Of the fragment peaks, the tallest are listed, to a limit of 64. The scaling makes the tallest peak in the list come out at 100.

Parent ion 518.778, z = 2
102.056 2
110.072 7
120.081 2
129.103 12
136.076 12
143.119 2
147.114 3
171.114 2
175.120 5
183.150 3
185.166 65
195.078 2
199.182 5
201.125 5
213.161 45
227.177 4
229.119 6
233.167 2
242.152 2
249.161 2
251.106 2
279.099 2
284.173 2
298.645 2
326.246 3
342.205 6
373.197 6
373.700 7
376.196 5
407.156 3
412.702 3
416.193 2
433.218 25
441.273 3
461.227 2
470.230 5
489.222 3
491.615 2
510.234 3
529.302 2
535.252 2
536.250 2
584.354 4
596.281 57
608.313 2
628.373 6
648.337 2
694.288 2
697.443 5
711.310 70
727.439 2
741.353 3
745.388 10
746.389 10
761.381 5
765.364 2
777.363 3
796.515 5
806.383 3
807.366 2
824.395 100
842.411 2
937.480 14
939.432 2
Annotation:
| m/z | ion |
|---|---|
| 136.076 | Imm-Y |
| 175.120 | y1+ |
| 185.166 | a2+ |
| 199.182 | internal-LL-CO |
| 201.125 | internal-LD-CO |
| 213.161 | b2+ |
| 227.177 | internal-LL |
| 229.119 | internal-LD |
| 251.106 | internal-DY-CO |
| 279.099 | internal-DY |
| 298.645 | y6++ |
| 326.246 | b3+ |
| 342.205 | internal-LLD |
| 376.196 | y4+ |
| 412.702 | y8++ |
| 416.193 | y5-NH3+ |
| 433.218 | y5+ |
| 441.273 | b4+ |
| 596.281 | y6+ |
| 694.288 | y7-NH3+ |
| 711.310 | y7+ |
| 806.383 | y8-H2O+ |
| 807.366 | y8-NH3+ |
| 824.395 | y8+ |
| 937.480 | y9+ |
Rank 1: VLLDYGSGGR, very high, 99%
Modifications: none
Molecular formula: C45H73N13O15
Theoretical neutral mass: 1035.5349 Da
Share of listed intensity explained: 75%

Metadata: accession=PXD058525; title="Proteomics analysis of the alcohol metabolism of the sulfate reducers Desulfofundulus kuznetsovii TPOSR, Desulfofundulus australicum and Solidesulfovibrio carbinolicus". Sample details: material: cells; genotype: wild type; treatment: electron donor: methanol; dose: 20 mM; medium: sulfate basal medium with cobalt and vitamin B12; time: mid-exponential phase. Enzymatic digestion was performed using trypsin. For these measurements the instrument was Orbitrap Exploris 480 and fragmentation was done by HCD.